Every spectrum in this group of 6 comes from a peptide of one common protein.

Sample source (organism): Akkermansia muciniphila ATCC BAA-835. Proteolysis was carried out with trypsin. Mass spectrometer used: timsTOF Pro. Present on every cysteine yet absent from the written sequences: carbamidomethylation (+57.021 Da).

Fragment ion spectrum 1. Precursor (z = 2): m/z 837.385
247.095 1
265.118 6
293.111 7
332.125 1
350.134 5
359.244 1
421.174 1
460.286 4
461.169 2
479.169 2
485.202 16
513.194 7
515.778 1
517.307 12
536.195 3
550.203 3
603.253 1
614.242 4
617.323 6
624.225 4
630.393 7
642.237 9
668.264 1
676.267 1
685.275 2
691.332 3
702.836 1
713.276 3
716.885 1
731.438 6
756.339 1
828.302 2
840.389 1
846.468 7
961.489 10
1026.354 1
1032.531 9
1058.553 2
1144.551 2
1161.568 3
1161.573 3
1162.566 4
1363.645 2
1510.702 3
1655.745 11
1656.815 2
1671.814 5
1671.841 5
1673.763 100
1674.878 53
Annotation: a2 at 265.118; b2 at 293.111; b3-H2O at 332.125; b3 at 350.134; y3 at 359.244; y4 at 460.286; a4 at 485.202; b4 at 513.194; y5 at 517.307; a5 at 614.242; b5-H2O at 624.225; y6 at 630.393; b5 at 642.237; y13²⁺ at 691.332; b6 at 713.276; y7 at 731.438; b7 at 828.302; y8 at 846.468; y9 at 961.489; b9-H2O at 1026.354; y10 at 1032.531; y11-NH3 at 1144.551; y11 at 1161.573; y11 iso1 at 1162.566; y13-H2O at 1363.645; y14 at 1510.702; prec at 1673.763
Suggested sequence: YEGYEADDTIGTLAR
How sure: 0.99

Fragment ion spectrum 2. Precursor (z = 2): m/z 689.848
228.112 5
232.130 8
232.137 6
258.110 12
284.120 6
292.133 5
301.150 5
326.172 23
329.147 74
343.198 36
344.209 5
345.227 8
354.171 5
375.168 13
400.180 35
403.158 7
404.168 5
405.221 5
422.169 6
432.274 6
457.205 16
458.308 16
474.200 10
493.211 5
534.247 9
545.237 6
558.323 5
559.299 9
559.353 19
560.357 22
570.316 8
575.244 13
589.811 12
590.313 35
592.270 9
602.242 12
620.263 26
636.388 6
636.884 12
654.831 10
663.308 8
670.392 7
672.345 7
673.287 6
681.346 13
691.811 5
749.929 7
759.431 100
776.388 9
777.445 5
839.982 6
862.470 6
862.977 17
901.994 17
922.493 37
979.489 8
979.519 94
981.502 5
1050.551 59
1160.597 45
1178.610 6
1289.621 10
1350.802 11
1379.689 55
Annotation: y2 at 232.137; a3 at 301.150; b3 at 329.147; y3 at 345.227; b4 at 400.180; b5 at 457.205; y4 at 458.308; y5 at 559.353; y11²⁺ at 589.811; a6 at 592.270; b6 at 620.263; y6-H2O at 670.392; b7-H2O at 673.287; y7 at 759.431; y8 at 922.493; y9 at 979.519; y10 at 1050.551; y11-H2O at 1160.597; y11 at 1178.610
Suggested sequence: AEQAGYAETLLGR
How sure: 0.99

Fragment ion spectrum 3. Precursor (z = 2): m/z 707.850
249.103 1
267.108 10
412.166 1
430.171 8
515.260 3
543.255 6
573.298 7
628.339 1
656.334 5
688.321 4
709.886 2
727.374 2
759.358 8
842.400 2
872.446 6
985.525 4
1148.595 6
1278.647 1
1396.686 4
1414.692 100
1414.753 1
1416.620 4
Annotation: b2 at 267.108; b3-H2O at 412.166; b3 at 430.171; a4 at 515.260; b4 at 543.255; y5 at 573.298; a5 at 628.339; b5 at 656.334; y6 at 688.321; b6 at 727.374; y7 at 759.358; b7 at 842.400; y8 at 872.446; y9 at 985.525; y10 at 1148.595; prec at 1414.692
Suggested sequence: HEYIIADTPEAR
How sure: 0.99

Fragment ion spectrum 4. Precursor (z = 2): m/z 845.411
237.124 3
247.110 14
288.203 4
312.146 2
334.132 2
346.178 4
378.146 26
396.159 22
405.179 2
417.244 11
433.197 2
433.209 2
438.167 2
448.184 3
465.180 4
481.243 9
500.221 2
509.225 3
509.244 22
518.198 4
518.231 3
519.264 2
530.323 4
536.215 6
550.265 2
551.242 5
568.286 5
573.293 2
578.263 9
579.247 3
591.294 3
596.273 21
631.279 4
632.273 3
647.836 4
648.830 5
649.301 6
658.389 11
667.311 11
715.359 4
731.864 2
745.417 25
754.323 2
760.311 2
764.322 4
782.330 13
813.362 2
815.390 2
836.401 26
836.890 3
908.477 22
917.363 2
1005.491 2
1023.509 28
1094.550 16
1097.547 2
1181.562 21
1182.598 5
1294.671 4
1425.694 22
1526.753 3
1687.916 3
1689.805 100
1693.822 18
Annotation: a2 at 237.124; b2-H2O at 247.110; y2 at 288.203; int TML at 346.178; b3-H2O at 378.146; b3 at 396.159; y3 at 417.244; int TMLS at 433.209; b4 at 509.244; y4 at 530.323; b5-H2O at 578.263; y10²⁺ at 591.294; b5 at 596.273; y11²⁺ at 647.836; b6-H2O at 649.301; y5 at 658.389; b6 at 667.311; y6 at 745.417; b7-H2O at 764.322; b7 at 782.330; prec-H2O²⁺ at 836.401; prec-NH3²⁺ at 836.890; y7 at 908.477; y8-H2O at 1005.491; y8 at 1023.509; y9 at 1094.550; y10 at 1181.562; y11 at 1294.671; y12 at 1425.694; y13 at 1526.753; prec at 1689.805
Suggested sequence: YTMLSADYSQIELR
How sure: 0.99

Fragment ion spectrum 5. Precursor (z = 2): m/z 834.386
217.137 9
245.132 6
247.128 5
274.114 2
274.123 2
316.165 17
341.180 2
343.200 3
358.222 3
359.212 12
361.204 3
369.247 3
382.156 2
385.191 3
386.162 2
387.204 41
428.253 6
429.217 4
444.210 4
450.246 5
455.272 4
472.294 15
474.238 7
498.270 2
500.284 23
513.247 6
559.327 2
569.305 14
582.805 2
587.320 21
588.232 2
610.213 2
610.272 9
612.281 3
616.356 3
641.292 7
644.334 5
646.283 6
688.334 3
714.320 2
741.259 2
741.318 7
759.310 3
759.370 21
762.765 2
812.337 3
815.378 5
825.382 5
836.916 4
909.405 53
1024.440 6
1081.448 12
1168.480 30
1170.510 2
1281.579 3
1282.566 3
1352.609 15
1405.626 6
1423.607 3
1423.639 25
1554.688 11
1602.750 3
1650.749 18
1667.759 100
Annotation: a2 at 217.137; b2 at 245.132; int MAA at 274.123; b3 at 316.165; int AALS at 343.200; a4 at 359.212; b4 at 387.204; y4 at 450.246; a5 at 472.294; b5 at 500.284; a6 at 559.327; b6-H2O at 569.305; b6 at 587.320; y5 at 610.272; y12²⁺ at 641.292; b7 at 644.334; y6 at 741.318; b8 at 759.370; prec-H2O²⁺ at 825.382; y8 at 909.405; y9 at 1024.440; y10 at 1081.448; y11 at 1168.480; y12 at 1281.579; y13 at 1352.609; y14-H2O at 1405.626; y14 at 1423.639; y15 at 1554.688; prec at 1667.759
Suggested sequence: IMAALSGDPAMCGAFR
How sure: 0.99

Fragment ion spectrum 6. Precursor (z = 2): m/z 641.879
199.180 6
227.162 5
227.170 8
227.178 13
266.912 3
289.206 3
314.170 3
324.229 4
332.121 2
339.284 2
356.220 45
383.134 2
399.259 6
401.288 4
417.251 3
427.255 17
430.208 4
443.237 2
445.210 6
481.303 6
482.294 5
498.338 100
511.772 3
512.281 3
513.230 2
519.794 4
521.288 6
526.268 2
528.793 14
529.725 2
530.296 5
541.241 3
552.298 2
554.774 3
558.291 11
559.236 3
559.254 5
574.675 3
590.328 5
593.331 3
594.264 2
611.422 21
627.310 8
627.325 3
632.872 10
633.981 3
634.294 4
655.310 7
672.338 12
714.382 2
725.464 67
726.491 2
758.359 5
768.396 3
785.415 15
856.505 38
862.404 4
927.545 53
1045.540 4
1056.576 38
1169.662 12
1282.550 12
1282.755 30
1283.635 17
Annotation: a2 at 199.180; b2 at 227.178; int LEA at 314.170; int IPI at 324.229; b3 at 356.220; a4 at 399.259; y3 at 401.288; b4 at 427.255; int AMNI at 430.208; int LEAM at 445.210; y4 at 498.338; y9-H2O²⁺ at 519.794; y9²⁺ at 528.793; a5 at 530.296; b5 at 558.291; y5 at 611.422; prec-H2O²⁺ at 632.872; b6-NH3 at 655.310; b6 at 672.338; y6 at 725.464; b7-NH3 at 768.396; b7 at 785.415; y7 at 856.505; y8 at 927.545; y9 at 1056.576; y10 at 1169.662; prec at 1282.755
Suggested sequence: LLEAMNIPILR
How sure: 0.99

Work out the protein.
DNA polymerase I (polA, B2UNN5).

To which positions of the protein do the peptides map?
LLEAMNIPILR (100-110), YEGYEADDTIGTLAR (111-125), HEYIIADTPEAR (356-367), YTMLSADYSQIELR (717-730), IMAALSGDPAMCGAFR (731-746), AEQAGYAETLLGR (827-839).

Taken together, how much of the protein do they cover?
81 of 945 residues (9%).